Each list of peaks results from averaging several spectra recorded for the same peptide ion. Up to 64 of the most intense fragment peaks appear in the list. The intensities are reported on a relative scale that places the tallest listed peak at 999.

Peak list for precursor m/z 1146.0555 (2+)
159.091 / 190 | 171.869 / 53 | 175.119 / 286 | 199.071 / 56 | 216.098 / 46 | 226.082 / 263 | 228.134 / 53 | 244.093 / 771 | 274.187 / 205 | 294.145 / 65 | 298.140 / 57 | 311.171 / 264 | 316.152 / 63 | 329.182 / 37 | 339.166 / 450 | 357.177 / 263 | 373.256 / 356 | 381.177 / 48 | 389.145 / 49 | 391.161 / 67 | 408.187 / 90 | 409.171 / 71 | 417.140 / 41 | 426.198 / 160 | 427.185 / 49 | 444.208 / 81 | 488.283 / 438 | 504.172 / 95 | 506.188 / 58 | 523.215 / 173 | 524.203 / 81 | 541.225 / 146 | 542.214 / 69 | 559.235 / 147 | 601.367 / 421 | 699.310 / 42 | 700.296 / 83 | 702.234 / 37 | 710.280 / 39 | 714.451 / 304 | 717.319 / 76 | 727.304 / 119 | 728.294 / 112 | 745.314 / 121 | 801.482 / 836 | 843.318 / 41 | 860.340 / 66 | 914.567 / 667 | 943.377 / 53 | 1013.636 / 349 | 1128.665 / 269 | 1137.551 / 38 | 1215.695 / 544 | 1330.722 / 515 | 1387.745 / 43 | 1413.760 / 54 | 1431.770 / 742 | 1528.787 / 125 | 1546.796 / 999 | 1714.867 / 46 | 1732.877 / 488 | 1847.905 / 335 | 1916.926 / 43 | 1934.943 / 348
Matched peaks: y1 175.119, y2 274.187, y3 373.256, y4 488.283, y5 601.367, y6 714.451, y7 801.482, y8 914.567, y9 1013.636, y10 1128.665, y11 1215.695, y12 1330.722, y13 1431.770, y14 1546.796, y15 1732.877, y16 1847.905, y17 1934.943, b2 244.093, b3 357.177, b4 444.208, b5 559.235, b6 745.314, b7 860.340, y13-18 1413.760, y14-18 1528.787, y15-18 1714.867, y17-18 1916.926, b2-18 226.082, b3-18 339.166, b4-18 426.198, b4-17 427.185, b5-18 541.225, b5-17 542.214, b6-18 727.304, b6-17 728.294, b7-17 843.318, b8-18 943.377, a2 216.098, a3 329.182, a6 717.319, prec-17^2 1137.551, int(NL) 228.134, int(LSD-18) 298.140, int(LSD) 316.152, int(SDW) 389.145, int(DWD) 417.140, int(SDWD) 504.172, imm. W 159.091
Call: ENLSDWDTDSDVLSLLDVVR (99%)
PTMs: none
Elemental formula: C98H155N25O38
Theoretical neutral mass: 2290.0965 Da
Matched intensity: 90%
Protein match: NAD-dependent malic enzyme (maeA, P26616)
Protein positions: 360-379
Stretches of unproven order: E1-N2

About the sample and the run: The material is from Escherichia coli. Fragmented using HCD.